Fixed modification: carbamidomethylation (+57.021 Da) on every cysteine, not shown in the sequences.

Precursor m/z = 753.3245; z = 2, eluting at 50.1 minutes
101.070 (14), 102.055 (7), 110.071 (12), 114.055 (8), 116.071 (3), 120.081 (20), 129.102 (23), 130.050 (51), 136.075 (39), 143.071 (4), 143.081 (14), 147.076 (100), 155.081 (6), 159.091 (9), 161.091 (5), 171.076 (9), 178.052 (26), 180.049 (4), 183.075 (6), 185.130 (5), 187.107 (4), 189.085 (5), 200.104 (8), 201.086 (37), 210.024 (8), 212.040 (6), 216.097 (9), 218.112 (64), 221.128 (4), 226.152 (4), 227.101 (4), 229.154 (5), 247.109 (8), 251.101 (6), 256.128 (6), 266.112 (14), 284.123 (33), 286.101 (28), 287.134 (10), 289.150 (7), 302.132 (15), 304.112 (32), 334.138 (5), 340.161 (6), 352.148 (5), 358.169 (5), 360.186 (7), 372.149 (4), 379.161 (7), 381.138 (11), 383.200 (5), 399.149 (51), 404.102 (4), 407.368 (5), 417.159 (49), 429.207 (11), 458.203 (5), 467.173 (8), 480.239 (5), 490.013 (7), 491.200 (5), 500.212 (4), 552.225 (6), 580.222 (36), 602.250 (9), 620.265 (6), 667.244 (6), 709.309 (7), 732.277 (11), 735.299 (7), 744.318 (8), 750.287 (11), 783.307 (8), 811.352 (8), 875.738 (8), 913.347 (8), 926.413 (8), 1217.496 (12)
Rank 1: [Acetyl]-ASTDYSTYSQAAAQ, 99%
Modified residues: acetylation on the N-terminus; Elemental formula: C63H92N16O27; Calculated monoisotopic mass: 1504.6318 Da; Intensity explained: 69%; Cleavages seen: 9 of 13; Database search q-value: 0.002; Neutral mass: 1504.634 Da
Fragment annotation:
- Q immonium, 101.070
- b1, 114.055
- y1-NH3, 130.050
- Y immonium, 136.075
- internal AA, 143.081
- y1, 147.076
- internal ST-CO, 161.091
- internal ST-H2O, 171.076
- b2-H2O, 183.075
- internal ST, 189.085
- y2-H2O, 200.104
- b2, 201.086
- internal SQ, 216.097
- y2, 218.112
- internal YS, 251.101
- b3-H2O, 284.123
- internal STD-H2O, 286.101
- internal SQA, 287.134
- y3, 289.150
- b3, 302.132
- internal STD, 304.112
- internal YST-H2O, 334.138
- internal YST, 352.148
- internal SQAA, 358.169
- y4, 360.186
- internal YSQ, 379.161
- b4-H2O, 399.149
- b4, 417.159
- internal STDY, 467.173
- a5, 552.225
- b5, 580.222
- prec-H2O^2, 744.318
- b7-H2O, 750.287
- b8-H2O, 913.347
- y9, 926.413
- b11, 1217.496

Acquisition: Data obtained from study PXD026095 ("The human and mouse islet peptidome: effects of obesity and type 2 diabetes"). Organisms in this study: Homo sapiens and Mus musculus. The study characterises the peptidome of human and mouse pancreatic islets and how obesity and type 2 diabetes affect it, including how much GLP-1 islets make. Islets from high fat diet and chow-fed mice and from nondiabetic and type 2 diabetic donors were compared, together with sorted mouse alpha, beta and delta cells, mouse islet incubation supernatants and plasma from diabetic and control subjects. The peptides under study were measured in the absence of a protease digestion step. The instrument in this experiment was Q Exactive.